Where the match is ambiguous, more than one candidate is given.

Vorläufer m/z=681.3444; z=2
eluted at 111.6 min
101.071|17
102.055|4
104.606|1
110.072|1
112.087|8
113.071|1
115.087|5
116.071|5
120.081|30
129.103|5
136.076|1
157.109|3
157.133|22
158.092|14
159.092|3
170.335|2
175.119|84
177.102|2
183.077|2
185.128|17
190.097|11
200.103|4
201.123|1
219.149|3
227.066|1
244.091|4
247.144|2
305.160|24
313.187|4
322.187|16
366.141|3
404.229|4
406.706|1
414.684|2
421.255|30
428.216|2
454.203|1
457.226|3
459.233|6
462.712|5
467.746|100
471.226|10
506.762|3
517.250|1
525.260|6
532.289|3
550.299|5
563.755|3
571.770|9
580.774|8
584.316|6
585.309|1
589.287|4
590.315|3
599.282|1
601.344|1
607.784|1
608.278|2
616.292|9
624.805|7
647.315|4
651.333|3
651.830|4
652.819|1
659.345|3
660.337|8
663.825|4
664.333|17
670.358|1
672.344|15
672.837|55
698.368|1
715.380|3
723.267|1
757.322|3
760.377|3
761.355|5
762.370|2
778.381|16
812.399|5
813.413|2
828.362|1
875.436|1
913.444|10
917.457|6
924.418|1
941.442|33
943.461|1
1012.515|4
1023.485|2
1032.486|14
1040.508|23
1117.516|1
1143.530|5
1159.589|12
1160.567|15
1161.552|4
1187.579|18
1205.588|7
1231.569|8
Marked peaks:
- 175.12: y1 +R
- 322.19: y2 +F
- 421.26: y3 +V
- 550.30: y4 +E
- 778.38: y6 +NN
- 467.75: y7(2+) +R
- 525.26: y8(2+) +D
- 589.29: y9(2+) +Q
- 624.81: y10(2+) +A
- 185.13: b2 +LA
- 313.19: b3 +Q
- 428.22: b4 +D
- 584.32: b5 +R
- 812.40: b7 +NN
- 406.71: b7(2+)
- 941.44: b8 +E
- 471.23: b8(2+)
- 1040.51: b9 +V
- 1187.58: b10 +F
- 157.11: y1-18
- 158.09: y1-17
- 305.16: y2-17
- 404.23: y3-17
- 532.29: y4-18
- 647.32: y5-17
- 760.38: y6-18
- 761.36: y6-17
- 917.46: y7-17
- 459.23: y7-17(2+)
- 1032.49: y8-17
- 580.77: y9-17(2+)
- 1231.57: y10-17
- 616.29: y10-17(2+)
- 924.42: b8-17
- 462.71: b8-17(2+)
- 1023.49: b9-17
- 157.13: a2
- 913.44: a8
- 1012.52: a9
- 1159.59: a10
- 672.34: precursor-18(2+)
- 672.84: precursor-17(2+)
- 200.10: int. AQ
- 219.15: int. VF-28
- 244.09: int. QD
- 247.14: int. VF
- 101.07: imm. Q
- 102.06: imm. E
- 112.09: imm. R-17
- 120.08: imm. F
Peptide matches: {"LAQDRNNEVFR": 0.90}
Molecular formula: C57H92N20O19; Calculated mass: 1360.6848 Da; Mass error: -7.7 ppm; Intensity explained: 80%; From protein: Vitellogenin (NEMVEDRAFT_v1g205229, A7S177); Position in protein: 1349-1359; Protein's organism: Nematostella vectensis; Cleavage: one end was not made by the enzyme; Stretches of unproven order: none

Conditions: Sampled organism(s): Nematostella vectensis. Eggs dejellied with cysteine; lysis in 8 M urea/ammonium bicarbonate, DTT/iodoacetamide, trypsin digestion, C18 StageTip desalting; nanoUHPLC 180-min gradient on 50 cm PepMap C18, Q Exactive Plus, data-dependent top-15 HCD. The proteins underwent trypsin digestion. Tandem mass spectra were obtained by HCD.